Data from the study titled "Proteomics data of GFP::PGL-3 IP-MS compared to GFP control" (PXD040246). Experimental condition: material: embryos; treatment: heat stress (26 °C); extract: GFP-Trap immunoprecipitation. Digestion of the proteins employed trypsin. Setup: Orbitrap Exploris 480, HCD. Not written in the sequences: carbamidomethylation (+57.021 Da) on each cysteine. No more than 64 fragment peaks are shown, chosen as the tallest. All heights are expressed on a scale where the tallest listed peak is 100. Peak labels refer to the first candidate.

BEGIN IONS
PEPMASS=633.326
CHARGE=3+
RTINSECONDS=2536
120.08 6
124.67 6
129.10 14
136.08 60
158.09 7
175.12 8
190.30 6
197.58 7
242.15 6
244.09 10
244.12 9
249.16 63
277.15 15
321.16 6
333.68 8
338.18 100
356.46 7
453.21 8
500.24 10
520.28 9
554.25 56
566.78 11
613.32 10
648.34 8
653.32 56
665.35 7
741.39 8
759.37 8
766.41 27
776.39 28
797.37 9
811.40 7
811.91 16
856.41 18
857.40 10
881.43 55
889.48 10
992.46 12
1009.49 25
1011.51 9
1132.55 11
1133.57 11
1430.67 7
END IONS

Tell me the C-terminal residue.
R, that is, arginine.

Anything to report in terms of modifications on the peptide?
No, nothing to report.

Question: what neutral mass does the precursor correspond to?
Evaluating 3 × (m/z − 1.00728) gives 1896.956 Da.

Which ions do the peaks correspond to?
175.12 = y1, 338.18 = y2, 453.21 = y3, 554.25 = y4, 653.32 = y5, 766.41 = y6, 881.43 = y7, 1009.49 = y8, 811.40 = y13(2+), 277.15 = b2, 520.28 = b4, 648.34 = b5, 776.39 = b6, 889.48 = b7, 1132.55 = b9, 566.78 = b9(2+), 158.09 = y1-17, 321.16 = y2-17, 992.46 = y8-17, 759.37 = b6-17, 249.16 = a2, 242.15 = int. QL, 244.09 = int. DQ, 500.24 = int. KDQQ, 136.08 = immonium Y

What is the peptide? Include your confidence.
1. YIKDQQLQDLVTDYR, 99%

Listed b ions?
b2, b4, b5, b6, b7 and b9.

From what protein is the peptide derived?
Eukaryotic translation initiation factor 3 subunit C (eif-3.C, O02328), residues 152 to 166.